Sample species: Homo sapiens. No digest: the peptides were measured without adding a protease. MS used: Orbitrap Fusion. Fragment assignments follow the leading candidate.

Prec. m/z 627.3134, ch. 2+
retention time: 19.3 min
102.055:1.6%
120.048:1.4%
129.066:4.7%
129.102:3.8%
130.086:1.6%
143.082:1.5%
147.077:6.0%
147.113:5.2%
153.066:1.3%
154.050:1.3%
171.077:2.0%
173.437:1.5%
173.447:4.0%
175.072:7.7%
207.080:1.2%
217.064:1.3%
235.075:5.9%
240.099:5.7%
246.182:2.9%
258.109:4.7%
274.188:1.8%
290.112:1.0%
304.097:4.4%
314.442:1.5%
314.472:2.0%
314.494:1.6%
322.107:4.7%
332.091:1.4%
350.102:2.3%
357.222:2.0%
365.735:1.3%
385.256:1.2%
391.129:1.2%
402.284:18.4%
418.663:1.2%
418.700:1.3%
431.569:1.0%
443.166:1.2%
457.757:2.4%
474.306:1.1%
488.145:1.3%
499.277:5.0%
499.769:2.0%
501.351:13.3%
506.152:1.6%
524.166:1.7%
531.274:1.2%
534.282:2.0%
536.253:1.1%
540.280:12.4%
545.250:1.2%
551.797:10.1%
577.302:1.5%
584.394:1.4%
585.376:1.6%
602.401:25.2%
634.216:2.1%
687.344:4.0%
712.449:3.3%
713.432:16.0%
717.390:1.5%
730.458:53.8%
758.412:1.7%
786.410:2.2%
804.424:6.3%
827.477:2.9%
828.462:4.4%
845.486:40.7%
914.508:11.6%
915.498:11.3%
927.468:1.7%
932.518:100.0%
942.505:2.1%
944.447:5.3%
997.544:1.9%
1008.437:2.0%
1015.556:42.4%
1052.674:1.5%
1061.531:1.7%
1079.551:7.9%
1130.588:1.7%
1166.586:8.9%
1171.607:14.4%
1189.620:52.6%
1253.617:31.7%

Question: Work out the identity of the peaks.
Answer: 147.113 = y1+ | 246.182 = y2+ | 402.284 = y3+ | 501.351 = y4+ | 602.401 = y5+ | 730.458 = y6+ | 365.735 = y6++ | 845.486 = y7+ | 932.518 = y8+ | 1079.551 = y9+ | 540.280 = y9++ | 1166.586 = y10+ | 175.072 = b2+ | 322.107 = b3+ | 524.166 = b5+ | 1008.437 = b9+ | 129.102 = y1-H2O+ | 130.086 = y1-NH3+ | 385.256 = y3-NH3+ | 584.394 = y5-H2O+ | 585.376 = y5-NH3+ | 712.449 = y6-H2O+ | 713.432 = y6-NH3+ | 357.222 = y6-NH3++ | 827.477 = y7-H2O+ | 828.462 = y7-NH3+ | 914.508 = y8-H2O+ | 915.498 = y8-NH3+ | 457.757 = y8-H2O++ | 1015.556 = y9-CH4SO+ | 531.274 = y9-H2O++ | 258.109 = b3-CH4SO+ | 304.097 = b3-H2O+ | 391.129 = b4-H2O+ | 506.152 = b5-H2O+ | 634.216 = b6-H2O+ | 944.447 = b9-CH4SO+ | 545.250 = b10-H2O++ | 147.077 = a2+ | 1253.617 = precursor+ | 207.080 = internal-SM[+15.9949]-CO | 217.064 = internal-SM[+15.9949]-H2O | 235.075 = internal-SM[+15.9949] | 332.091 = internal-M[+15.9949]SD-H2O | 350.102 = internal-M[+15.9949]SD

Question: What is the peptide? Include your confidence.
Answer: SSM[+15.9949]SDQTVRVK - 99%